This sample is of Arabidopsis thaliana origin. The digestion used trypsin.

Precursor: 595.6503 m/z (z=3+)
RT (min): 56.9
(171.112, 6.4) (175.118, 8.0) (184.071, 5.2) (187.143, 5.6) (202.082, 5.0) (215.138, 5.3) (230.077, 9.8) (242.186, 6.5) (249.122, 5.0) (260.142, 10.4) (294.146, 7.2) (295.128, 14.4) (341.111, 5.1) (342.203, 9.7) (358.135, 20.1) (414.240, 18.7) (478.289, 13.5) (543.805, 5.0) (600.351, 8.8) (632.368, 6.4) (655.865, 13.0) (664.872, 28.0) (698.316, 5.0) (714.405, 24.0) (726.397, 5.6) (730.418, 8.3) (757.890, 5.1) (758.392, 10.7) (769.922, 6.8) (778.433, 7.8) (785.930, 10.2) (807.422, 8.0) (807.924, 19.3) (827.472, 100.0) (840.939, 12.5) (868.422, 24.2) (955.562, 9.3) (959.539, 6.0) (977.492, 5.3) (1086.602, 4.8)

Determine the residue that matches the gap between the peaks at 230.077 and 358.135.
Taking the difference yields 128.058, in agreement with glutamine (Q), residue mass 128.059.

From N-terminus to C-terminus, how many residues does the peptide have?
The peptide is 16 residues long.

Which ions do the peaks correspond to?
175.118  y1
730.418  y7
827.472  y8
414.240  y8^2
955.562  y9
478.289  y9^2
1086.602  y10
543.805  y10^2
600.351  y11^2
664.872  y12^2
714.405  y13^2
778.433  y14^2
230.077  b2
358.135  b3
655.865  y12-H2O^2
769.922  y14-NH3^2
341.111  b3-NH3
202.082  a2
260.142  int(MK)
342.203  int(VEL)

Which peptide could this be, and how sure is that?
{"NDQVELMKPGATVNLR": "99%"}

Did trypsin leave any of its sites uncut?
Zero.